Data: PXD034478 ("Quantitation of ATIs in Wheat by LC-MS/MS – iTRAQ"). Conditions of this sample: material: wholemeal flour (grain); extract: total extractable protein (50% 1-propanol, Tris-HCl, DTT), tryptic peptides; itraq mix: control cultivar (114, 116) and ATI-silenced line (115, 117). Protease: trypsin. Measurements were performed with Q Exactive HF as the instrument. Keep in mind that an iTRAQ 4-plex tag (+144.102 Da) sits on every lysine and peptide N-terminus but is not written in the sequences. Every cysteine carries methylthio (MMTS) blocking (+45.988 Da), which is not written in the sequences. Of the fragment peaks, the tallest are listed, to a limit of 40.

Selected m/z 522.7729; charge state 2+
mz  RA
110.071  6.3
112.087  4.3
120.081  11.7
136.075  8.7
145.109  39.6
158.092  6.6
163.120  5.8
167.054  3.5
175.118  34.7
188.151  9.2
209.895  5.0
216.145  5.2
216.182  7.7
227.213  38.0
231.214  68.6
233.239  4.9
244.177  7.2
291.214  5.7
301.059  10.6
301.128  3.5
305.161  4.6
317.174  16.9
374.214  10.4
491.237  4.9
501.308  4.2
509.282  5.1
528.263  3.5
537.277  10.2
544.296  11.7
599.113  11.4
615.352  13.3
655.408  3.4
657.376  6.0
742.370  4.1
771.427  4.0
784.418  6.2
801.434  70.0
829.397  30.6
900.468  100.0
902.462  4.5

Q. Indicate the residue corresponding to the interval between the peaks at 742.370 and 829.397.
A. Difference 87.027, in line with serine (S) (residue mass 87.032).

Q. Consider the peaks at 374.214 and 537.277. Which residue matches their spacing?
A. gap=163.063; residue=tyrosine (Y); residue mass=163.063

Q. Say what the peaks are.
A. {"R-NH3 immonium": 112.09, "F immonium": 120.08, "Y immonium": 136.08, "intact tag": 145.11, "y1-NH3": 158.09, "y1": 175.12, "a1": 188.15, "b1": 216.15, "y2-NH3": 305.16, "b3": 374.21, "y3-NH3": 491.24, "a4": 509.28, "b4": 537.28, "y5": 742.37, "y6": 829.40}

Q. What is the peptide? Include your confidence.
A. ASAYWFR, probability 0.98

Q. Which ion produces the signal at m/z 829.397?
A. That peak, m/z 829.397, is y6: the last 6 residues (SAYWFR), charge 1+.